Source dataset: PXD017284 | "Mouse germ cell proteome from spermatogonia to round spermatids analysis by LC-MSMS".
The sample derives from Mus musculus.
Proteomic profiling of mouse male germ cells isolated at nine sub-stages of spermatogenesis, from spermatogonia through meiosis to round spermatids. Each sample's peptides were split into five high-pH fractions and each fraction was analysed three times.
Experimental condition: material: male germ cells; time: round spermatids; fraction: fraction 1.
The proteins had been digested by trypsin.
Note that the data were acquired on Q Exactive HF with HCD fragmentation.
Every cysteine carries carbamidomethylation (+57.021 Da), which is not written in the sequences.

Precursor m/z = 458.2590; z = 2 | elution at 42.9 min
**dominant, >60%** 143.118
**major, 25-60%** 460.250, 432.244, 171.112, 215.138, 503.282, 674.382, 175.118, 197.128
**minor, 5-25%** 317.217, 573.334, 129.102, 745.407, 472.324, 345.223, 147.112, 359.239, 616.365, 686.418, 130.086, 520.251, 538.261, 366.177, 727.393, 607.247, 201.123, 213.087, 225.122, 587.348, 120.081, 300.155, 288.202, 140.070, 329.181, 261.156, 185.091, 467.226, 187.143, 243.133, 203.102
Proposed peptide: QEVELGLK
Confidence in the match: about even, 50%
Other possibilities: something unlisted (about even, 50%)
Annotation: 129.102 -> y1-H2O | 130.086 -> y1-NH3 | 147.112 -> y1 | 317.217 -> y3 | 329.181 -> a3